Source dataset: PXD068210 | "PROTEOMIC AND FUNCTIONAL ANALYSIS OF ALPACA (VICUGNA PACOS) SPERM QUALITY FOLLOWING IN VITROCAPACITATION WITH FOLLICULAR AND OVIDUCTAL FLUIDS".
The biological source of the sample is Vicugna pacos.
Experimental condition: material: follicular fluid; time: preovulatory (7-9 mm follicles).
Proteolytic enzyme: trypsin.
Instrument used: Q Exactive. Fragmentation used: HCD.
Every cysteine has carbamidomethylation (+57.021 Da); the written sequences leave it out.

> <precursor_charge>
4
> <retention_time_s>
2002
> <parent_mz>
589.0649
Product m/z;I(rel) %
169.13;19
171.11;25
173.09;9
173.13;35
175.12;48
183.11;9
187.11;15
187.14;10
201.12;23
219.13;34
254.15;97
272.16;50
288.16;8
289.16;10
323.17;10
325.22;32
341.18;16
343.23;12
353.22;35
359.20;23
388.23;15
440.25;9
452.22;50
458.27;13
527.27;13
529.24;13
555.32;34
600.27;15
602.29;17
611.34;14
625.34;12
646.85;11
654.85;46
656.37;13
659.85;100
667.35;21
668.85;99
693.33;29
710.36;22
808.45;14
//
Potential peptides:
- NREEAPSLRPVSPPISK[Carbamyl]GGYR (tentative)
Observed mass: 2352.230 Da
Marked peaks: 175.12 (y1), 452.22 (y4), 527.27 (b9²⁺), 529.24 (b4), 600.27 (b5), 625.34 (b11²⁺), 659.85 (b12-H2O²⁺), 668.85 (b12²⁺), 693.33 (y6-NH3), 710.36 (y6)